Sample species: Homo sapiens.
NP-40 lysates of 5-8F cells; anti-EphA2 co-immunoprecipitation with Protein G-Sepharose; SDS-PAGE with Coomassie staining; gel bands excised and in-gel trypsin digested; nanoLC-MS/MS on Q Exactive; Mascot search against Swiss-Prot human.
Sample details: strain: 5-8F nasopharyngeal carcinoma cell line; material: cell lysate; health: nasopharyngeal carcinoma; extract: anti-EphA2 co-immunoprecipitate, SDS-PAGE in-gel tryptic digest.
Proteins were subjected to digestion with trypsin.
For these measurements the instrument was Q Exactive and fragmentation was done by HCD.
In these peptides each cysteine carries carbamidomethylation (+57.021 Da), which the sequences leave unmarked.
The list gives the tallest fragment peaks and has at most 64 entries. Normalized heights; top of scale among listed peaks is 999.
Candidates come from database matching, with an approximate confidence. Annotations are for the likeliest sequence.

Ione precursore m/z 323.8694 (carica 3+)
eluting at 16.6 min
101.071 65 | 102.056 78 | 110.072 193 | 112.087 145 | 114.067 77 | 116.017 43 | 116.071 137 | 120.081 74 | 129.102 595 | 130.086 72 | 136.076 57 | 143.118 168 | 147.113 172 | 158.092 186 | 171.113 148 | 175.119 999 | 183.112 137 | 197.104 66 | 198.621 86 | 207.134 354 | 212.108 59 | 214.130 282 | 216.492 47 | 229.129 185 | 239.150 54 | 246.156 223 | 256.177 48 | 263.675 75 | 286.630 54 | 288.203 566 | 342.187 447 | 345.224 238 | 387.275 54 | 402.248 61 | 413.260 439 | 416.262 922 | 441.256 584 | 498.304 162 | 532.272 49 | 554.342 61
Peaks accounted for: [(175.119, "y1"), (416.262, "y4"), (441.256, "b4"), (342.187, "b3"), (413.260, "a4"), (214.130, "b2"), (345.224, "y3"), (246.156, "y2"), (158.092, "y1-NH3"), (229.129, "y2-NH3"), (143.118, "int AV-CO"), (171.113, "int AV"), (112.087, "imm. R-NH3"), (197.104, "b2-NH3"), (101.071, "imm. Q"), (554.342, "b5")]
Putative peptide: GRQVIAVAR
Assignment confidence: secure, 99%
Elemental formula: C41H76N16O11 | Precursor mass error: -1.6 ppm